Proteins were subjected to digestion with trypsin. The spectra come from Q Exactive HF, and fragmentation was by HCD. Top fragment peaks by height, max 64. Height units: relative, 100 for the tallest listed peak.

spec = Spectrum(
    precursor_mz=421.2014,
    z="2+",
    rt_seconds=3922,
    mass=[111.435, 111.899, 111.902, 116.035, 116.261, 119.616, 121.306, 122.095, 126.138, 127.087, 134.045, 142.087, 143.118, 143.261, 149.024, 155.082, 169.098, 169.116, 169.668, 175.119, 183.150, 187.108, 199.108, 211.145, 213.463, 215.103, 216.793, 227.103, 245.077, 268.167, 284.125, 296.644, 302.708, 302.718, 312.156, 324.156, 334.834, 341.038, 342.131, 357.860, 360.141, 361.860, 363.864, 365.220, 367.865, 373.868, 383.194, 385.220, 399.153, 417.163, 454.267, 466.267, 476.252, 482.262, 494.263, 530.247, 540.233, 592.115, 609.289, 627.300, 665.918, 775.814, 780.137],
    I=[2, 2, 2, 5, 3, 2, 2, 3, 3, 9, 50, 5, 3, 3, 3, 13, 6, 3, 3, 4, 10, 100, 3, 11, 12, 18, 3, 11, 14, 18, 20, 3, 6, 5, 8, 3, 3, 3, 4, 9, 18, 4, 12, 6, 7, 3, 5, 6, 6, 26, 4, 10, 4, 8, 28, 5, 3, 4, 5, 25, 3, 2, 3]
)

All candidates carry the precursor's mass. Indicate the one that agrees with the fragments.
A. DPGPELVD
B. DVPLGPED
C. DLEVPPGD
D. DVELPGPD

Answer: B (DVPLGPED). Matching the b and y ions to the spectrum gives 2 for A, 8 for B, 1 for C and 3 for D.

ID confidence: secure
Fragment matches:
134.045	y1
360.141	y3
417.163	y4
530.247	y5
627.300	y6
215.103	b2
312.156	b3
482.262	b5
116.035	y1-H2O
245.077	y2-H2O
342.131	y3-H2O
399.153	y4-H2O
609.289	y6-H2O
187.108	a2
454.267	a5
127.087	GP-CO internal
155.082	GP internal
183.150	PL-CO internal
199.108	PE-CO internal
211.145	PL internal
227.103	PE internal
268.167	PLG internal
284.125	GPE internal
365.220	PLGP internal
494.263	PLGPE internal